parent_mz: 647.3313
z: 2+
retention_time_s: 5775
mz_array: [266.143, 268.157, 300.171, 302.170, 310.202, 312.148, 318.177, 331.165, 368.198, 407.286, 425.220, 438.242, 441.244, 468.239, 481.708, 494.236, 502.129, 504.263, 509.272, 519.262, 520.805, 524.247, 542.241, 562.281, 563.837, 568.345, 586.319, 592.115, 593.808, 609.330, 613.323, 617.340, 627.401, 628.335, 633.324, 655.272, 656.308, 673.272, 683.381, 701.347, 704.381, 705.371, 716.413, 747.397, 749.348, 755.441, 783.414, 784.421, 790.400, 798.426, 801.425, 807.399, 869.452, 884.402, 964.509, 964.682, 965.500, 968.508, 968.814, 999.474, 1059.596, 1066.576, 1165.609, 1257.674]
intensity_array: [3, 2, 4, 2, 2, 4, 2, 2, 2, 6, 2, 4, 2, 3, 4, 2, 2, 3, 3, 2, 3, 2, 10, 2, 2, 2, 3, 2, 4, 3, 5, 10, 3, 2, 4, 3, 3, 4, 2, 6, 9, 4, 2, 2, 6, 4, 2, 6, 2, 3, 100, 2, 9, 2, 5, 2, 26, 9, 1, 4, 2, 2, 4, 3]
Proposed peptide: [Acetyl]-SSLYPSLEDLK (99%)
Modifications: acetylation on the N-terminus
Calculated mass: 1292.6500 Da
Explained intensity: 45%
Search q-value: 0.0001
Protein: Syntenin-2 (SDCBP2, Q9H190)
Precursor neutral mass: 1292.648 Da
Order not shown by the fragments: S1-L3, E8-K11
What each peak is: 504.263: y4; 617.340: y5; 704.381: y6; 801.425: y7; 964.509: y8; 790.400: b7; 300.171: y5-H2O(2+); 783.414: y7-H2O; 784.421: y7-NH3; 302.170: a3; 542.241: int(PSLED)

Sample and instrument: The sample is from Homo sapiens. Experimental condition: material: esophageal biopsy. Proteolysis was carried out with trypsin. Note that the instrument was timsTOF Pro 2.